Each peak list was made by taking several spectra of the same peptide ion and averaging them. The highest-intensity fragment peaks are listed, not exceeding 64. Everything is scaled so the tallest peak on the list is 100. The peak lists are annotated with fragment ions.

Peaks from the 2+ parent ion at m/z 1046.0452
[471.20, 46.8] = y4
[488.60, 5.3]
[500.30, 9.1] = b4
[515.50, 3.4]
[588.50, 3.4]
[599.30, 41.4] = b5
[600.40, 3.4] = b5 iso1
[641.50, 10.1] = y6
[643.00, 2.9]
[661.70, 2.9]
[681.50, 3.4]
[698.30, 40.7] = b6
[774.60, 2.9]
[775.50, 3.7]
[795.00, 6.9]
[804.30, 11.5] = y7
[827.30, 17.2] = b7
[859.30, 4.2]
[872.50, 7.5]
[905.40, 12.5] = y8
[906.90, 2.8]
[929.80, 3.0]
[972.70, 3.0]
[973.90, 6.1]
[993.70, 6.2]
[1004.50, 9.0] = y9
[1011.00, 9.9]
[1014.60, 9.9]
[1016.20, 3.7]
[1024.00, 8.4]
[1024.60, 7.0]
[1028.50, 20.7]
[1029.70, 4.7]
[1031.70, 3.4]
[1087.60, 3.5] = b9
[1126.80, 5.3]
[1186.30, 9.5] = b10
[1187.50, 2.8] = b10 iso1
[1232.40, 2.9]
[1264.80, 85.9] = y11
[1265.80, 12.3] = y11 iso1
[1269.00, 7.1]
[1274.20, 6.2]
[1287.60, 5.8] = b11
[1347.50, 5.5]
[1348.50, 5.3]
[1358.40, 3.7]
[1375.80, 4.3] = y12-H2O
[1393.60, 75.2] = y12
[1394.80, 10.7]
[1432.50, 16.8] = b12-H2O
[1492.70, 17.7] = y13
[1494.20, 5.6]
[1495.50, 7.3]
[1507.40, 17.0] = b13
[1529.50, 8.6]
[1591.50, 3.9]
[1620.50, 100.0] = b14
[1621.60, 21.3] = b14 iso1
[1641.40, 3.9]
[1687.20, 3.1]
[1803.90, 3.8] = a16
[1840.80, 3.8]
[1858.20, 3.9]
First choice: E(pyro)M(ox)LQVVEPYVTYGIPNLK (prob. 0.99)
Mods: cyclisation to pyroglutamate on E1 and oxidation on M2; Calculated mass: 2090.0758 Da; Explained intensity: 72%; Bonds covered: 10 of 17; Taxon: Schizosaccharomyces pombe; Order taken from the database: E1-Q4, P8-Y9, P15-K18

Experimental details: Material from Schizosaccharomyces pombe was analysed. Fragmentation was done with CID. Fragment tolerance: 0.5 m/z.